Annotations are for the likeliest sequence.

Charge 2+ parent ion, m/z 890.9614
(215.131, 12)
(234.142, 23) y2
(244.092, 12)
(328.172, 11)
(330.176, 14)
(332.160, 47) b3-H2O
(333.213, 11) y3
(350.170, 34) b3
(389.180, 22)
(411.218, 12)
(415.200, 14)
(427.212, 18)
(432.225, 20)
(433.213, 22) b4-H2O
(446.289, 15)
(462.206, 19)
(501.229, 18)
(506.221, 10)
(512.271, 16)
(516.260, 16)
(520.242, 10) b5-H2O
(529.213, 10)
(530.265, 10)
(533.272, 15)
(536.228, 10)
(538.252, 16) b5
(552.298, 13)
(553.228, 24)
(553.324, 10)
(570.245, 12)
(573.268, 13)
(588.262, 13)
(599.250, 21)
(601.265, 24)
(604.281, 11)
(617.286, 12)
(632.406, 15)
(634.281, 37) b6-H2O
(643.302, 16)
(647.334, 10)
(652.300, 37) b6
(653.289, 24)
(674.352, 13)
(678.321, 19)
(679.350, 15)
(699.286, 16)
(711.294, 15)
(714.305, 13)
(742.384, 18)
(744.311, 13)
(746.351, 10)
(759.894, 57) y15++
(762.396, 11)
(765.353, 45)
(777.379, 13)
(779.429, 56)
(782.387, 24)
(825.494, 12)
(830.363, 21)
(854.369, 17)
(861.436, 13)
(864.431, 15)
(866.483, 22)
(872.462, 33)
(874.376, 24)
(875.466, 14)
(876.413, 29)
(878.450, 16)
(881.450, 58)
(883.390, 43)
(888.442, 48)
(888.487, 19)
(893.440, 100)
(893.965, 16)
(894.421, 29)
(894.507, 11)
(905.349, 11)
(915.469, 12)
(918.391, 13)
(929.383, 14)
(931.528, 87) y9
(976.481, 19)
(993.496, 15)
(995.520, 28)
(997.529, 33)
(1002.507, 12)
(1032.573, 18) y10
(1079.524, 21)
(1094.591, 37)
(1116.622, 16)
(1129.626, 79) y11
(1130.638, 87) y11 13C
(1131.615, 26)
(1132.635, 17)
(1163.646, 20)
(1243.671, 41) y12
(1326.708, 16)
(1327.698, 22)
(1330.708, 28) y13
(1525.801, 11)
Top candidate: YVSTSNPTPMASVLVSK
Certainty: 99%
Formula: C78H129N19O26S
Monoisotopic mass: 1779.9077 Da
Intensity explained: 28%
Cleavages seen: 9 of 16
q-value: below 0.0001

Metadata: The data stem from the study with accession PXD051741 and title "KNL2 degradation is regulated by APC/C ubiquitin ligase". The sample comes from Arabidopsis thaliana. Conditions of this sample: extract: IgG bead affinity purification, in-gel tryptic digest. Digestion was done with trypsin. For these measurements the instrument was maXis.